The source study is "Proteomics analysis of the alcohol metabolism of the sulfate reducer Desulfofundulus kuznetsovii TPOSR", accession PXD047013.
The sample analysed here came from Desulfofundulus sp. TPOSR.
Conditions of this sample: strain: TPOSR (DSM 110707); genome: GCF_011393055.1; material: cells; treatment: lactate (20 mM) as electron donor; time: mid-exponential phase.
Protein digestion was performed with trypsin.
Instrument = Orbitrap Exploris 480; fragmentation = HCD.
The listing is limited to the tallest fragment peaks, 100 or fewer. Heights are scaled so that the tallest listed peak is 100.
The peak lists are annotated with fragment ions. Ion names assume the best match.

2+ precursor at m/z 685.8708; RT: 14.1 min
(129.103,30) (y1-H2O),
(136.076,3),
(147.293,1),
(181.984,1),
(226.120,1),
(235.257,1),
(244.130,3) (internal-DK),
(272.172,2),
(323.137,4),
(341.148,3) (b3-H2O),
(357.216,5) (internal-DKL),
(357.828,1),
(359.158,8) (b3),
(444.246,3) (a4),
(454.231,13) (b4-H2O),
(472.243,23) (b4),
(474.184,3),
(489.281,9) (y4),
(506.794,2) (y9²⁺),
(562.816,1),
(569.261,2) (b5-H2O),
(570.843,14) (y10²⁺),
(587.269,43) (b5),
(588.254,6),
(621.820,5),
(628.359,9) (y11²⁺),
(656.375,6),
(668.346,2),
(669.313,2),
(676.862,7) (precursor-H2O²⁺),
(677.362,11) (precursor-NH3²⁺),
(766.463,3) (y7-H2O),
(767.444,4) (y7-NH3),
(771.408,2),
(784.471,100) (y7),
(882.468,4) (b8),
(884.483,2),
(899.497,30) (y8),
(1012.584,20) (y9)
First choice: DDKLDPVVGREK - 99%
Mods: none
Chemical formula: C58H99N17O21
Error: +5.0 ppm
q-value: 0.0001
Source protein: ATP-dependent Clp protease ATP-binding subunit ClpC (SAMN02745219_02750, A0A1M6JZ95)
Protein positions: 181-192
Measured neutral mass: 1369.727 Da